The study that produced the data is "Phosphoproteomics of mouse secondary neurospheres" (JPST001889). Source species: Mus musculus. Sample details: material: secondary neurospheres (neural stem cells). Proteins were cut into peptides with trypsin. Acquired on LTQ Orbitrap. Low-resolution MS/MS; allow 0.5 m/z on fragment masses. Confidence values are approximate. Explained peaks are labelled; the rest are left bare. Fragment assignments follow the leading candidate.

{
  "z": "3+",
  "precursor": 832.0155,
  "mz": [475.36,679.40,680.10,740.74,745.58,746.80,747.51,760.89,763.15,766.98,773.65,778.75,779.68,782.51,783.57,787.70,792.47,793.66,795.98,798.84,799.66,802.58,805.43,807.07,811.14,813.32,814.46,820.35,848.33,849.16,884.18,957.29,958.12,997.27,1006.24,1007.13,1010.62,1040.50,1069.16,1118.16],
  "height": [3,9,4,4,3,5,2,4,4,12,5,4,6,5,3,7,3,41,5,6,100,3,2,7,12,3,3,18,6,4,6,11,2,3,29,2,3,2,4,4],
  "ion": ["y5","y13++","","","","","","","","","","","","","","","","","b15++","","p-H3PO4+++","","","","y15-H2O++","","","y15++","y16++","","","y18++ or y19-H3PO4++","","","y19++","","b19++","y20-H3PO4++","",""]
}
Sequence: TGTGS(ph)PFAGNS(ph)PAREGEQDAGSLK [very likely]
Modifications: phosphorylation on S5 and phosphorylation on S11 | Elemental formula: C96H154N30O44P2 | Calculated mass: 2493.0210 Da | Precursor error: +1.5 ppm | Cleavages seen: 6 of 23 | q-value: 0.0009 | Source protein: Zinc finger CCCH domain-containing protein 4 (Zc3h4, Q6ZPZ3) | Species: Mus musculus | Observed mass: 2493.025 Da | Order not shown by the fragments: T1-S5, P6-A8, N10-S11, P12-E15, G16-D19, A20-K24